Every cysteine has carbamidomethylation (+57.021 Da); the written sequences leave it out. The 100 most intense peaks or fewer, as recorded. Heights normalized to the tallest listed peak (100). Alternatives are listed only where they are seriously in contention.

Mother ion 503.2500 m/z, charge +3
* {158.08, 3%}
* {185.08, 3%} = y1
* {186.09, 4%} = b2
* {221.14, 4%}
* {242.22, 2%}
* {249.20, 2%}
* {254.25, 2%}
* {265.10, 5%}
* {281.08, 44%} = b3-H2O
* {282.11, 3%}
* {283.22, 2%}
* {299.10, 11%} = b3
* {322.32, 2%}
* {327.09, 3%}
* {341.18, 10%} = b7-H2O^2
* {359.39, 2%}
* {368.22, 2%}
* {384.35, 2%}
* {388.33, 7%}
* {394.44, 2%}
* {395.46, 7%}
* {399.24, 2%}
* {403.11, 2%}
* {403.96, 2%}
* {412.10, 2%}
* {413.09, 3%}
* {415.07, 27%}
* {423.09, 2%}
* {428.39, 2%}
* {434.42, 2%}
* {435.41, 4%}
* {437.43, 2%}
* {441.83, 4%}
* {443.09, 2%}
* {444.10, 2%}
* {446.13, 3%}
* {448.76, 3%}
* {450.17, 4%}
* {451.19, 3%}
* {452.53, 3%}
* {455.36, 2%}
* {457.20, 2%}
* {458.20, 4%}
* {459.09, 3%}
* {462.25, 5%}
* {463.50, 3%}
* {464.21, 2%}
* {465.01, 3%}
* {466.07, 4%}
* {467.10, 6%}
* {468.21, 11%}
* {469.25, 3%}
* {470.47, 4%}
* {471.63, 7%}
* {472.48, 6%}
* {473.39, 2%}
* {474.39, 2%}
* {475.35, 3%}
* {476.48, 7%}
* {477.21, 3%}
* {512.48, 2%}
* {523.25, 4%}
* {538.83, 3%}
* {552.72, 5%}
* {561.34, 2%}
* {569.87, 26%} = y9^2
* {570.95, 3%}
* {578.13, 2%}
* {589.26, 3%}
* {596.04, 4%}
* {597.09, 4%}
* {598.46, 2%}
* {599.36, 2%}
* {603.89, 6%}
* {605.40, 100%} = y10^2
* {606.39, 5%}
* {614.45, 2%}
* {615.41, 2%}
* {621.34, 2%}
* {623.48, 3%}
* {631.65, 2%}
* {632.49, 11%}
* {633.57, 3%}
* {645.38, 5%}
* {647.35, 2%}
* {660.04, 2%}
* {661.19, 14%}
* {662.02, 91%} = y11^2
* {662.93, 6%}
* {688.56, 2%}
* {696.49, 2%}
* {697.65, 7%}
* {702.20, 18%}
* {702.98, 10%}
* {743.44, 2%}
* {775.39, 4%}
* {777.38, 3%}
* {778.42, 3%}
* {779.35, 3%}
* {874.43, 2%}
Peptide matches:
  NALANQSDCVLHR(+10.01) (99%)
Mods: a heavy SILAC label on R13
Calculated monoisotopic mass: 1506.7237 Da
Precursor mass error: +3.0 ppm
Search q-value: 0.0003

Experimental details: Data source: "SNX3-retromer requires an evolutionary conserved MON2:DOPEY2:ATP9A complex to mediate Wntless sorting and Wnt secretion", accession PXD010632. The sample analysed here came from Homo sapiens. The study identifies interaction partners of the retromer-associated sorting nexin SNX3 in human cells to understand how SNX3-retromer sorts the Wnt chaperone Wntless. GFP, GFP-SNX3 and GFP-SNX12 expressing RPE-1 cells were SILAC-labelled, immunoisolated with GFP traps, pooled and analysed together in one multiplexed LC-MS/MS dataset. Recorded for this sample: strain: RPE-1; material: cell lysate; extract: GFP nanotrap immunoprecipitation; silac channels: GFP (light), GFP-SNX3 (medium), GFP-SNX12 (heavy). The protein sample was treated with trypsin for digestion. Fragmentation by CID; spectra measured on LTQ Orbitrap Velos. MS2 resolution: low (0.5 m/z tolerance).